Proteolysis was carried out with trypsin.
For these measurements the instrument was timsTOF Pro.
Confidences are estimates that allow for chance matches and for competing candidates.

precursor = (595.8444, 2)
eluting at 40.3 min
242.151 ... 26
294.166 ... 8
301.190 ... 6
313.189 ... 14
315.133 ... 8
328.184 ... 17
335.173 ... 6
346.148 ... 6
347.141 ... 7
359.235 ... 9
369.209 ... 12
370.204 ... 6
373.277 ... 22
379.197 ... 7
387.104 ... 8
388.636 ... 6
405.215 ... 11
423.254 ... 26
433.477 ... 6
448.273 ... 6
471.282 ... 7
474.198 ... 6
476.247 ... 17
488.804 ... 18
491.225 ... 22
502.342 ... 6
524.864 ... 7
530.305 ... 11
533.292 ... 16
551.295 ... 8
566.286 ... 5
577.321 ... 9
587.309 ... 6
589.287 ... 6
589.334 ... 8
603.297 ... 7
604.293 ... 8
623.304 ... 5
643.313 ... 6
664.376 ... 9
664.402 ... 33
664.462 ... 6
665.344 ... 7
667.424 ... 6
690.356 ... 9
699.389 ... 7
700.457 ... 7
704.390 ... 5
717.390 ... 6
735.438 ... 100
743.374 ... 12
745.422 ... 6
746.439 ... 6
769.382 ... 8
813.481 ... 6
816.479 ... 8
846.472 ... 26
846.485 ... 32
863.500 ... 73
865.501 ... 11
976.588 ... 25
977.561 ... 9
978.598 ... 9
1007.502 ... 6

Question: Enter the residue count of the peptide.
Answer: It has 10 residues.

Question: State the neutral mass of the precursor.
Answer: The neutral mass is 1189.674 Da, from (m/z − 1.00728) × 2.

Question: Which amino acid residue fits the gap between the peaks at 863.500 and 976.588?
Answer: The residue matching the gap of 113.088 is leucine or isoleucine (L/I), residue mass 113.084.

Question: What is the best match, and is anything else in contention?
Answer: DVIQAYQLLK (almost certain)

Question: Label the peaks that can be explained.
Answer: y(6) (735.438) | y(7) (863.500) | y(5) (664.402) | y(7)-NH3 (846.472) | y(8) (976.588) | y(3) (373.277) | int(QAYQ) (491.225) | y(8)(2+) (488.804) | int(IQAY) (476.247) | b(3) (328.184) | int(IQA) (313.189) | int(YQL) (405.215) | b(6) (690.356)

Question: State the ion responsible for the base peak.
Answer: The peak at m/z 735.438 is y(6): the last 6 residues (AYQLLK), charge 1+.